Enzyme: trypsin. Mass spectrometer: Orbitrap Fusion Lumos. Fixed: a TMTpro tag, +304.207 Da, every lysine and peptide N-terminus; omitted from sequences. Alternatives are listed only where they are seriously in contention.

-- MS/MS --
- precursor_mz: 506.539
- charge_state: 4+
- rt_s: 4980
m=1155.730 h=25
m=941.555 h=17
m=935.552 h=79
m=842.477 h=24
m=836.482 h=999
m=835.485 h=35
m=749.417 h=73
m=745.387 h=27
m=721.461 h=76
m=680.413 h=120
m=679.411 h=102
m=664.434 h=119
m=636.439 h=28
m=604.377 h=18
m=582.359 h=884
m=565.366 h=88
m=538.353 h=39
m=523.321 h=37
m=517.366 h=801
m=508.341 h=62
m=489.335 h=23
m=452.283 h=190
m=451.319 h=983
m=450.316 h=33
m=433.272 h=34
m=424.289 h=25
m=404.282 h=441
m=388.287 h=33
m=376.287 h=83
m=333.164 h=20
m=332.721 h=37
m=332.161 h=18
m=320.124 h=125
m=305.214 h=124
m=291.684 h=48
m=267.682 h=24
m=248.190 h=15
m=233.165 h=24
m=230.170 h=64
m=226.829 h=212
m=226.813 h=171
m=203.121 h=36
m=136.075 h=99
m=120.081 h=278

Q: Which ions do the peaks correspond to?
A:
120.08 imm F
136.08 imm Y
305.21 intact tag
424.29 a1
451.32 y1
452.28 b1
538.35 y2
565.37 b2
679.41 b3
842.48 b4
941.56 b5

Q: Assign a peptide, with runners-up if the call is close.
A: FLNYVSLDTQSK
Probability correct: 0.99
Next best: nothing close